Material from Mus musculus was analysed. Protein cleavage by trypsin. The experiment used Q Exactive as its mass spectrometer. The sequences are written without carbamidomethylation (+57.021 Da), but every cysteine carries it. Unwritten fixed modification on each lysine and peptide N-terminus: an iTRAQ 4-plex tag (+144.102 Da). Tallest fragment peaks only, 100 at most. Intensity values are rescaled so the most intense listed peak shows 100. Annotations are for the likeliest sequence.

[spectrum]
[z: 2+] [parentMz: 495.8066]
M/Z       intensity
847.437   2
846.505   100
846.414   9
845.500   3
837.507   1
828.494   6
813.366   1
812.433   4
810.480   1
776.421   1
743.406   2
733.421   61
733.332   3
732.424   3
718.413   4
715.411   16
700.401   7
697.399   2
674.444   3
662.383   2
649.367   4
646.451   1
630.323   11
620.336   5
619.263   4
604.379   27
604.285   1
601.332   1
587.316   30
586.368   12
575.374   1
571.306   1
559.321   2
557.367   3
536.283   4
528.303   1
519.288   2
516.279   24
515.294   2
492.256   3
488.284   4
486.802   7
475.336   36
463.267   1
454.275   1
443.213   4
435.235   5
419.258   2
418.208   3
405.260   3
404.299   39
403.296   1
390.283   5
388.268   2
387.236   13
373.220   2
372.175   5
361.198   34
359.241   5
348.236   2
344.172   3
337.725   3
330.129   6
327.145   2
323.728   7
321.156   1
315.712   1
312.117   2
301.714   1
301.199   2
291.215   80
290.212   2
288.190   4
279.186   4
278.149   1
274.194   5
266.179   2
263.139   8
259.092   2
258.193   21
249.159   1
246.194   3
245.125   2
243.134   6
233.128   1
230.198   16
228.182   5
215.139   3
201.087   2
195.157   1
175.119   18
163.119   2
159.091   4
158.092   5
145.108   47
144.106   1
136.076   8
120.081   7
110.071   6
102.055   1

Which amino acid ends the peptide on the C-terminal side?
That is arginine (R).

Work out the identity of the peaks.
y1 175.119, y5 519.288, y6 620.336, y7 733.421, b1 258.193, y1-NH3 158.092, y2-NH3 245.125, y7-H2O 715.411, a1 230.198, p-H2O(2+) 486.802, whole tag 145.108

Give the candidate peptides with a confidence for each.
LLTTGVSR [very likely]

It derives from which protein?
Coronin-2B (Coro2b, Q8BH44), residues 237 to 244.

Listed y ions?
y1, y5, y6 and y7.

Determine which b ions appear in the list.
b1.